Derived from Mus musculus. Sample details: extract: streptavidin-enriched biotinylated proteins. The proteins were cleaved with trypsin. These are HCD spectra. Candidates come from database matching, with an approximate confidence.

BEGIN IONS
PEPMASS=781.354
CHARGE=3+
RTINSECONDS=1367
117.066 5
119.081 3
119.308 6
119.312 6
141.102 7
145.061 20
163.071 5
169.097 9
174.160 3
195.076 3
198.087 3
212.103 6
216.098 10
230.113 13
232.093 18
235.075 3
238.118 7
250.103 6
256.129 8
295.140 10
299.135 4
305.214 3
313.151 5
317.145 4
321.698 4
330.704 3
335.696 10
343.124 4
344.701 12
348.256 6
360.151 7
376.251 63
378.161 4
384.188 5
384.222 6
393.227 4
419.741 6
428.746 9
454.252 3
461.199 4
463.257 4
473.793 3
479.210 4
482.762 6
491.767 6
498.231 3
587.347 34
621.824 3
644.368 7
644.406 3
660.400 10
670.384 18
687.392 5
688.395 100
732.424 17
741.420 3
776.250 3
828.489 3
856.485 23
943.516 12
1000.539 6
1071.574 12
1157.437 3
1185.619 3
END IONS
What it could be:
* (tmtpro)-APNTPASGANGDGSM(ox)SQTQSGS, near certain, 99%
Mods: a TMTpro tag on the N-terminus and oxidation on M15; Formula: C85[13C]7H149N27[15N]2O40S; Monoisotopic mass: 2341.0413 Da; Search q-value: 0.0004; Source protein: Protease 1 (P15636); Residues: 287-308; Protein's organism: Achromobacter lyticus; Measured neutral mass: 2341.040 Da
Peak annotations: PA-CO internal at 141.102, y2-H2O at 145.061, y2 at 163.071, PA internal at 169.097, NT-H2O internal at 198.087, PN internal at 212.103, NT internal at 216.098, QT internal at 230.113, y3-H2O at 232.093, SM(ox) internal at 235.075, PAS-H2O internal at 238.118, y3 at 250.103, PAS internal at 256.129, PNT-H2O internal at 295.140, SQT-H2O internal at 299.135, intact tag at 305.214, PNT internal at 313.151, SQT internal at 317.145, a1 at 348.256, y4-H2O at 360.151, b1 at 376.251, y4 at 378.161, NTPA internal at 384.188, y5-H2O at 461.199, y5 at 479.210, PASGAN internal at 498.231, b3 at 587.347, a4 at 660.400, b4-H2O at 670.384, b4 at 688.395, a6 at 828.489, b6 at 856.485, b7 at 943.516, b8 at 1000.539, b9 at 1071.574, y12 at 1157.437, b10 at 1185.619